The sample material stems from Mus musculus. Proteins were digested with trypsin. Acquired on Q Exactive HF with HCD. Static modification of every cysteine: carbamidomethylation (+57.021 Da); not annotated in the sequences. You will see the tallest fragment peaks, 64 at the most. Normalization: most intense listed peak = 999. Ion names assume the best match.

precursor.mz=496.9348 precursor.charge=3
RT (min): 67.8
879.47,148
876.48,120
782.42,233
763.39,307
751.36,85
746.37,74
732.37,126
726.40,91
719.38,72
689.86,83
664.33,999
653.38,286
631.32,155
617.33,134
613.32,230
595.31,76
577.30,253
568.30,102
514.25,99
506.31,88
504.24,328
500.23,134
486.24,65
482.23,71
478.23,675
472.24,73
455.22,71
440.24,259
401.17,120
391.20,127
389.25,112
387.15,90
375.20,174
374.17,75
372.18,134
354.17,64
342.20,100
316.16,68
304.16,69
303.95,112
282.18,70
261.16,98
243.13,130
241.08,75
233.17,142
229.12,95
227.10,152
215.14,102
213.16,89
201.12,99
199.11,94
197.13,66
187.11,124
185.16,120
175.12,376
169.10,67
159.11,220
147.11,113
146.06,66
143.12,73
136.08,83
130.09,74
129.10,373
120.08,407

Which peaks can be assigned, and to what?
y1 +R 175.12 | y2 +E 304.16 | y3 +S 391.20 | y4 +S 478.23 | y5 +V 577.30 | y6 +S 664.33 | y7 +V 763.39 | y8 +L 876.48 | b4 387.15 | b5 +L 500.23 | b6 +I 613.32 | b7 +L 726.40 | y3-NH3 374.17 | y7-NH3 746.37 | b5-H2O 482.23 | b6-H2O 595.31 | a2 129.10 | a5 472.24 | internal VS-CO 159.11 | internal VS-H2O 169.10 | internal LV-CO 185.16 | internal VS 187.11 | internal DL-CO 201.12 | internal LV 213.16 | internal DL 229.12 | internal DLI 342.20 | internal GDDL 401.17

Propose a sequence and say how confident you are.
- VGDDLILVSVSSER, 99%

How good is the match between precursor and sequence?
The error is -0.4 ppm relative to the theoretical m/z of 496.9350.

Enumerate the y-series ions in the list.
y1, y2, y3, y4, y5, y6, y7 and y8.

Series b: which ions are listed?
b4, b5, b6 and b7.

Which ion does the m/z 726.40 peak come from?
Identity of m/z 726.40: b7 - the first 7 residues (VGDDLIL), charge 1+.